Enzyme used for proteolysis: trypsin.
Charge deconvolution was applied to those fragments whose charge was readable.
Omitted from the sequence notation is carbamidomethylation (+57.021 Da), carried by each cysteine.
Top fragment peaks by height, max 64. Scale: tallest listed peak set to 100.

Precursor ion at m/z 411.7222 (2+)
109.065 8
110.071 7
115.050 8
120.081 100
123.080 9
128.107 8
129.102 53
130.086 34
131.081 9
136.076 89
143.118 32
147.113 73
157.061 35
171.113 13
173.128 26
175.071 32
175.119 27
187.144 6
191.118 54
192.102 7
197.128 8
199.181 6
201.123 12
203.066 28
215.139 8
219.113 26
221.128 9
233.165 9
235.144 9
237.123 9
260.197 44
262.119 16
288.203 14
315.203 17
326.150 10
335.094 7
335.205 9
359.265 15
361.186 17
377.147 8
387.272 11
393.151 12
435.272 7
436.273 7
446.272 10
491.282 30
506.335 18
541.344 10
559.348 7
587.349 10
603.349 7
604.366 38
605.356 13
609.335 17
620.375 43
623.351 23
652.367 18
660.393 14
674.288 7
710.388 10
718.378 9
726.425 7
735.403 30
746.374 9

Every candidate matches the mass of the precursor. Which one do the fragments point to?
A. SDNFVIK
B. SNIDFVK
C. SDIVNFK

SDNFVIK, candidate A.

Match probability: 99%
Fragment matches:
- 120.081: immonium F
- 129.102: y1-H2O
- 130.086: y1-NH3
- 147.113: y1
- 175.071: a2
- 203.066: b2
- 260.197: y2
- 359.265: y3
- 361.186: int. NFV
- 377.147: int. DNF
- 506.335: y4
- 603.349: y5-NH3
- 620.375: y5
- 718.378: y6-NH3
- 735.403: y6